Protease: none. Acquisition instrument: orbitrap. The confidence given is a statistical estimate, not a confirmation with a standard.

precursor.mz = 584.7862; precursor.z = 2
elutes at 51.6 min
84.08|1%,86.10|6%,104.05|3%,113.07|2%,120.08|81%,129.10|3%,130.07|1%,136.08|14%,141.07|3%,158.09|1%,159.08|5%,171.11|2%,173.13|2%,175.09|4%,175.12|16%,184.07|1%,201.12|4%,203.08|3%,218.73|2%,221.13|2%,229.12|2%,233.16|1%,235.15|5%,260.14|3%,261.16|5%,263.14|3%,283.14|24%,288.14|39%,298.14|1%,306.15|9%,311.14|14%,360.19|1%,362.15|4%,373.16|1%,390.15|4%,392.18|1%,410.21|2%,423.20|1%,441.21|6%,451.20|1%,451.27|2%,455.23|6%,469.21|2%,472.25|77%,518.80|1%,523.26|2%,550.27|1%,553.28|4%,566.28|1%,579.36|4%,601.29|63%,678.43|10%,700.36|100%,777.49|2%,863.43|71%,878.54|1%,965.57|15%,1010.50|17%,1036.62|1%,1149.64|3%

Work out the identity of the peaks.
[(120.08, "imm(F)"), (136.08, "imm(Y)"), (141.07, "b_2-H2O"), (158.09, "y_1-NH3"), (159.08, "b_2"), (175.12, "y_1"), (201.12, "internal VE-CO"), (229.12, "internal VE"), (235.15, "internal YV-CO"), (263.14, "internal YV"), (283.14, "internal FY-CO"), (288.14, "b_3-H2O"), (298.14, "internal EPA"), (306.15, "b_3"), (311.14, "internal FY"), (410.21, "internal FYV"), (441.21, "a_4"), (451.20, "b_4-H2O"), (455.23, "y_4-NH3"), (469.21, "b_4"), (472.25, "y_4"), (550.27, "b_5-H2O"), (601.29, "y_5"), (700.36, "y_6"), (863.43, "y_7"), (1010.50, "y_8")]

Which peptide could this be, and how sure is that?
1. GTFYVEPAER, probability 99%

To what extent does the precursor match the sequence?
Theoretical m/z = 584.7853, thus error = +1.5 ppm.

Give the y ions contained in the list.
y1, y4, y5, y6, y7 and y8.

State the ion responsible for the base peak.
The ion y_6 accounts for m/z 700.36: the last 6 residues (VEPAER), charge 1+.